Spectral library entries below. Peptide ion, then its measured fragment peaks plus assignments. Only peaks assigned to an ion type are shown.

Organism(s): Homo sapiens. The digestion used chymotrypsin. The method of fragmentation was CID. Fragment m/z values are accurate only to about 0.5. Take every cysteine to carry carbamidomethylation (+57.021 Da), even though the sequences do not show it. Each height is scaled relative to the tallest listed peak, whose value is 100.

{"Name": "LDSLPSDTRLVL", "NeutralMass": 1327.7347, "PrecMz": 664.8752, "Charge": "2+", "mz": [229.2, 298.1, 316.2, 401.3, 411.2, 429.2, 450.9, 549.9, 590.5, 599.5, 601.3, 656.1, 803.5, 900.5, 901.5, 1083.6, 1098.5, 1100.6], "relInt": [4, 11, 9, 9, 17, 10, 10, 9, 38, 57, 5, 25, 4, 100, 30, 3, 7, 4], "annotation": ["b2", "b3-H2O", "b3", "a4", "b4-H2O", "b4", "y8++", "b10++", "b11-H2O++", "b11++ or y11-H2O++", "y5", "prec-H2O++", "y7", "y8", "y8 isotope", "y10-NH3", "b10", "y10"]}
Match confidence: 0.99

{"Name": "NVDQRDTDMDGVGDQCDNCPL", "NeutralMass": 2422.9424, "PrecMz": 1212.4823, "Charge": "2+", "mz": [389.3, 728.4, 778.3, 829.5, 888.4, 906.4, 944.4, 984.5, 1021.4, 1039.6, 1048.5, 1061.5, 1075.5, 1076.6, 1078.4, 1079.4, 1089.6, 1098.5, 1106.1, 1155.5, 1172.5, 1173.5, 1177.5, 1190.5, 1191.5, 1234.5, 1235.5, 1247.5, 1328.6, 1346.6, 1347.6, 1349.5, 1350.4, 1403.6, 1480.5, 1518.6, 1519.7, 1595.6, 1646.7, 1806.6, 1811.6, 1921.7], "relInt": [4, 5, 7, 9, 4, 16, 27, 4, 7, 8, 16, 10, 27, 5, 68, 9, 42, 71, 15, 5, 5, 5, 8, 54, 8, 37, 5, 8, 6, 100, 16, 17, 5, 12, 13, 26, 5, 8, 13, 6, 4, 8], "annotation": ["y3", "b6", "y6", "b7", "y7-H2O", "y7", "b8", "y17++", "y8", "y18-H2O++", "y18++", "y9-NH3", "b9", "b9 isotope", "y9", "y9 isotope", "b19-H2O++", "b19++", "y19++", "y20++", "b10-H2O", "b10-NH3", "y10", "b10", "b10 isotope", "y11", "y11 isotope", "b11", "b12-H2O", "b12", "b12 isotope", "y12", "y12 isotope", "b13", "y13", "b14", "b14 isotope", "y14", "b15", "b16", "y16", "b17"]}
Match confidence: 0.99

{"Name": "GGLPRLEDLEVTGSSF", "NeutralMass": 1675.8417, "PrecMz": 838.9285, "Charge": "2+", "mz": [480.2, 498.3, 597.3, 641.1, 669.5, 713.0, 723.5, 724.6, 725.5, 726.4, 756.5, 820.3, 830.0, 951.5, 952.5, 1080.6, 1081.6, 1179.6, 1180.7, 1280.7, 1281.7, 1337.7, 1424.7], "relInt": [9, 36, 23, 10, 11, 52, 16, 8, 32, 18, 52, 7, 31, 27, 12, 44, 12, 100, 28, 40, 11, 14, 9], "annotation": ["y5-H2O", "y5", "y6", "b12++", "b13++", "b14++", "b7", "b7 isotope", "y13++", "y7", "b15++", "b8-H2O", "prec-H2O++", "b9", "b9 isotope", "b10", "b10 isotope", "b11", "b11 isotope", "b12", "b12 isotope", "b13", "b14"]}
Match confidence: 0.99

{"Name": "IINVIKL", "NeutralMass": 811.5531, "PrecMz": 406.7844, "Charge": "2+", "mz": [132.2, 199.2, 227.2, 260.2, 341.2, 373.3, 374.3, 397.7, 440.3, 441.3, 472.3, 473.4, 536.3, 553.4, 554.3, 586.4, 587.4, 681.4, 699.5, 700.4], "relInt": [7, 33, 30, 5, 22, 11, 1, 6, 13, 2, 7, 1, 2, 30, 6, 100, 21, 18, 5, 1], "annotation": ["y1", "a2", "b2", "y2", "b3", "y3", "y3 isotope", "prec-H2O++", "b4", "b4 isotope", "y4", "y4 isotope", "b5-NH3", "b5", "b5 isotope", "y5", "y5 isotope", "b6", "y6", "y6 isotope"]}
Match confidence: 0.99

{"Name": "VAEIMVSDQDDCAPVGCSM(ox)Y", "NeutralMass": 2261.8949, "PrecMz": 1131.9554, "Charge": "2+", "mz": [416.2, 633.2, 643.4, 829.4, 830.4, 900.4, 901.4, 973.5, 1060.4, 1088.5, 1175.3, 1176.4, 1203.5, 1204.5, 1290.6, 1363.5, 1364.7, 1416.6, 1418.6, 1434.6, 1435.6, 1533.5, 1620.6, 1621.6, 1630.7, 1631.7, 1719.6, 1847.7, 1850.6], "relInt": [4, 21, 14, 100, 13, 27, 5, 9, 10, 10, 8, 4, 7, 4, 14, 20, 7, 11, 7, 76, 17, 8, 29, 10, 39, 14, 8, 5, 7], "annotation": ["y3", "y5", "b6", "y7", "y7 isotope", "y8", "y8 isotope", "b9", "y9", "b10", "y10", "y10 isotope", "b11", "b11 isotope", "y11", "b12", "b12 isotope", "b13-H2O", "y12", "b13", "b13 isotope", "y13", "y14", "y14 isotope", "b15", "b15 isotope", "y15", "b17", "y16"]}
Match confidence: 0.99

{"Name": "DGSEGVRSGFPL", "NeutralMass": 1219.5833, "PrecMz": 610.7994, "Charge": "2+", "mz": [229.2, 371.1, 376.2, 389.3, 428.2, 446.2, 520.3, 527.3, 545.3, 601.7, 676.4, 677.4, 701.4, 775.5, 788.4, 832.6, 833.6, 845.4, 846.4, 961.5, 974.5, 992.4, 993.4], "relInt": [37, 3, 4, 2, 2, 3, 5, 7, 21, 21, 16, 4, 9, 3, 3, 12, 3, 6, 2, 2, 6, 100, 26], "annotation": ["y2", "b4-H2O", "y3", "b4", "b5-H2O", "b5", "y5", "b6-H2O", "b6", "prec-H2O++", "y6", "y6 isotope", "b7", "y7", "b8", "y8", "y8 isotope", "b9", "b9 isotope", "y9", "b10-H2O", "b10", "b10 isotope"]}
Match confidence: 0.99